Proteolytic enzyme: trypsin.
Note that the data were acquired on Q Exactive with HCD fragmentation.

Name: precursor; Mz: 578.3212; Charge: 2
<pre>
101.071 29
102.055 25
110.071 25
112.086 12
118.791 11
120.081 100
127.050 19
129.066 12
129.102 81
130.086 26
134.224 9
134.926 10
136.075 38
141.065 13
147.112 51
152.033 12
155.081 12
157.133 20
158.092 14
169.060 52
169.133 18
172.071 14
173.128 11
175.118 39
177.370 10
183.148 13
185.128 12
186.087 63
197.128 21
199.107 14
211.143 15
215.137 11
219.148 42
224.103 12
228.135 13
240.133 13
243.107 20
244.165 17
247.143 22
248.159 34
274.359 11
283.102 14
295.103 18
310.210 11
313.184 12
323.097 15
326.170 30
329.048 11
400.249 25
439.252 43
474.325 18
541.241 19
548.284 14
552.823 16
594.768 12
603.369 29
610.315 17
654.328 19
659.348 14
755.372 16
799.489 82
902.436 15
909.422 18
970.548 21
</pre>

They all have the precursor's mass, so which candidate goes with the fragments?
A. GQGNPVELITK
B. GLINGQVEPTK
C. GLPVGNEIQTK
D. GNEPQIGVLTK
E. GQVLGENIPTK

Result: A, GQGNPVELITK.

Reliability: 0.99
Peaks accounted for:
immonium Q 101.071
immonium E 102.055
y1-H2O 129.102
y1-NH3 130.086
y1 147.112
a2 158.092
b2-NH3 169.060
b2 186.087
b3 243.107
y2 248.159
int. PVE 326.170
y7++ 400.249
int. PVEL 439.252
y4 474.325
y5 603.369
y7 799.489
y9 970.548